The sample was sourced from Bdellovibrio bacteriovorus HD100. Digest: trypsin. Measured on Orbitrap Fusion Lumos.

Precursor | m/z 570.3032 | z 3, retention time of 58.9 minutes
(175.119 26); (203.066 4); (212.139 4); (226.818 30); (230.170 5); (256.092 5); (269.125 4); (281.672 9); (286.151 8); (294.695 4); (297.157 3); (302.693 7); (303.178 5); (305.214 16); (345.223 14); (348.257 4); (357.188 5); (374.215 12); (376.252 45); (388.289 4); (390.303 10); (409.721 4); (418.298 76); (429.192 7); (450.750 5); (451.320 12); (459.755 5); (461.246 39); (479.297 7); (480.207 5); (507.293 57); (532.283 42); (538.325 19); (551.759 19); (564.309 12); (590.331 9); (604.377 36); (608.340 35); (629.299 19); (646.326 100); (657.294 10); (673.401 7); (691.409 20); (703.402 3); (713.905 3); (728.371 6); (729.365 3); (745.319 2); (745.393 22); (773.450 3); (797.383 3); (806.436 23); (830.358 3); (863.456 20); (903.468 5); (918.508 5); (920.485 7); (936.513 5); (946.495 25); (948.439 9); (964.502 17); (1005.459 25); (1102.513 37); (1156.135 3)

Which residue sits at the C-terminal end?
R, arginine.

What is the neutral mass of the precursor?
1707.888 Da, from (m/z − 1.00728) × 3.

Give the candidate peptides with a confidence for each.
1. (+304.21)-LWSDGTVNASAQR	almost certain, 99%

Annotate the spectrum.
- y1, 175.119
- internal-SD, 203.066
- y2-NH3, 286.151
- y2, 303.178
- cleaved tag, 305.214
- y3-NH3, 357.188
- y3, 374.215
- a1, 390.303
- b1, 418.298
- y4, 461.246
- y5, 532.283
- b2, 604.377
- y6-NH3, 629.299
- y6, 646.326
- b3-H2O, 673.401
- b3, 691.409
- y7-NH3, 728.371
- y7, 745.393
- b4, 806.436
- b5, 863.456
- y9, 903.468
- a6, 936.513
- b6-H2O, 946.495
- b6, 964.502

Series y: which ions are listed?
y1, y2, y3, y4, y5, y6, y7 and y9.